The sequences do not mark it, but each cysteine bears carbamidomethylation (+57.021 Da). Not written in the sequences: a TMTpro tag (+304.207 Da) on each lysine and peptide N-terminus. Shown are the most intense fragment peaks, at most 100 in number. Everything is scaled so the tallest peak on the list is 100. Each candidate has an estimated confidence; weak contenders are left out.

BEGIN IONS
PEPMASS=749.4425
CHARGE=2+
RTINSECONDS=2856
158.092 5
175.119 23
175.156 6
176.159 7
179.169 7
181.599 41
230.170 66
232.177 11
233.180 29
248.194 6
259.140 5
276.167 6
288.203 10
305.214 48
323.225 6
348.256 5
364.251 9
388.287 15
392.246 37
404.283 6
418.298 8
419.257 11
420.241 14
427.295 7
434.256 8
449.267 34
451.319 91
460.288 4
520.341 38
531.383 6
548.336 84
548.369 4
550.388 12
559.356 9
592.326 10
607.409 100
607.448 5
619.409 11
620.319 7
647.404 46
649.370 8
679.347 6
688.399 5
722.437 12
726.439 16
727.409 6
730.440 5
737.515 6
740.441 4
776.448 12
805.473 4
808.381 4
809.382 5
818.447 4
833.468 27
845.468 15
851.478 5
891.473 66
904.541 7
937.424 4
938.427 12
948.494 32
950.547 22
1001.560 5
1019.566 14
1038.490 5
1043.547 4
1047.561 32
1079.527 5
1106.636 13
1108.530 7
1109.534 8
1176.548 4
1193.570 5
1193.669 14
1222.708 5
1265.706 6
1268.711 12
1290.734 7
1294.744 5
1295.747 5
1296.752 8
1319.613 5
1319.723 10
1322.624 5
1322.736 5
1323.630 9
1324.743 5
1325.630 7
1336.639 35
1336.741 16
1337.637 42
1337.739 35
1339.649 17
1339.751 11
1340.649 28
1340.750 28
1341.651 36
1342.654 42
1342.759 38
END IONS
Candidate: SGVVT[Formyl]DGVK - 90%
Calculated mass: 1496.8696 Da; Error: +0.6 ppm; Explained intensity: 45%; Bond coverage: 8 of 8
Peak labels: 607.41 (y3), 451.32 (y1), 548.34 (b3), 891.47 (b6), 305.21 (cleaved tag), 647.40 (b4), 520.34 (a3), 392.25 (b1), 449.27 (b2), 948.49 (b7), 1047.56 (b8), 833.47 (y5-H2O), 950.55 (y6), 1019.57 (a8), 1106.64 (y8), 722.44 (y4), 550.39 (y2), 776.45 (b5), 619.41 (a4), 364.25 (a1), 851.48 (y5), 740.44 (parent-H2O^2)

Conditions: Species of origin: Mus musculus. Digested with trypsin. Instrument used: Orbitrap Eclipse. Fragmentation used: HCD.